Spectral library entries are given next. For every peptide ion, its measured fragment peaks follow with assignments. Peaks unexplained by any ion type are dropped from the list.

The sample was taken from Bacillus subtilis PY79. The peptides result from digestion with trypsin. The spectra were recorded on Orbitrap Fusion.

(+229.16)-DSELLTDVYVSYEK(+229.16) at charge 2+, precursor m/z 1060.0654
-----
m=136.076 h=14 [Imm-Y]
m=217.082 h=5 [SE internal]
m=230.171 h=73 [whole tag]
m=316.151 h=5 [TDV internal]
m=330.167 h=6 [SEL internal]
m=345.198 h=27 [b1]
m=376.277 h=40 [y1]
m=404.235 h=10 [a2]
m=432.231 h=19 [b2]
m=479.215 h=4 [TDVY internal]
m=505.320 h=18 [y2]
m=533.279 h=28 [a3]
m=543.264 h=4 [b3-H2O]
m=561.273 h=87 [b3]
m=646.363 h=23 [a4]
m=668.384 h=17 [y3]
m=674.358 h=66 [b4]
m=755.416 h=36 [y4]
m=759.446 h=12 [a5]
m=787.442 h=36 [b5]
m=854.484 h=17 [y5]
m=870.479 h=5 [b6-H2O]
m=888.490 h=11 [b6]
m=985.506 h=10 [b7-H2O]
m=1003.516 h=100 [b7]
m=1017.546 h=20 [y6]
m=1074.588 h=4 [a8]
m=1102.585 h=32 [b8]
m=1116.615 h=14 [y7]
m=1231.644 h=5 [y8]
m=1265.648 h=15 [b9]
m=1332.690 h=10 [y9]
m=1364.715 h=4 [b10]
m=1445.771 h=4 [y10]
-----
Assignment confidence: 99%

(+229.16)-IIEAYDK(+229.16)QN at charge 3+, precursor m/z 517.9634
-----
m=101.071 h=4 [Imm-Q]
m=102.055 h=6 [Imm-E]
m=133.061 h=15 [y1]
m=136.076 h=71 [Imm-Y]
m=230.171 h=94 [whole tag]
m=243.110 h=14 [y2-H2O]
m=244.093 h=9 [y2-NH3]
m=279.098 h=6 [YD internal]
m=315.260 h=14 [a1]
m=343.255 h=34 [b1]
m=456.340 h=31 [b2]
m=473.293 h=18 [DK(+229.16) internal]
m=486.325 h=8 [K(+229.16)Q internal]
m=557.387 h=9 [a3]
m=585.383 h=100 [b3]
m=601.351 h=28 [y3-NH3]
m=618.379 h=13 [y3]
m=628.424 h=11 [a4]
m=636.355 h=8 [YDK(+229.16) internal]
m=638.409 h=5 [b4-H2O]
m=656.420 h=73 [b4]
m=716.379 h=23 [y4-NH3]
m=733.406 h=18 [y4]
m=819.483 h=5 [b5]
m=934.510 h=28 [b6]
m=1263.774 h=17 [a7]
m=1291.770 h=30 [b7]
m=1419.829 h=6 [b8]
-----
Assignment confidence: 99%

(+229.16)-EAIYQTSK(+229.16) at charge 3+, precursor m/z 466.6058
-----
m=101.071 h=5 [Imm-Q]
m=136.076 h=66 [Imm-Y]
m=230.171 h=33 [whole tag]
m=292.130 h=2 [YQ internal]
m=331.219 h=5 [a1]
m=359.214 h=29 [b1]
m=376.277 h=39 [y1]
m=402.256 h=18 [a2]
m=430.251 h=100 [b2]
m=445.300 h=5 [y2-H2O]
m=463.309 h=43 [y2]
m=515.341 h=26 [a3]
m=543.336 h=90 [b3]
m=546.346 h=2 [y3-H2O]
m=564.357 h=34 [y3]
m=674.405 h=5 [y4-H2O]
m=675.391 h=14 [y4-NH3]
m=678.405 h=6 [a4]
m=692.416 h=4 [y4]
m=706.400 h=17 [b4]
m=834.458 h=3 [b5]
m=1397.814 h=2 [parent]
-----
Assignment confidence: 99%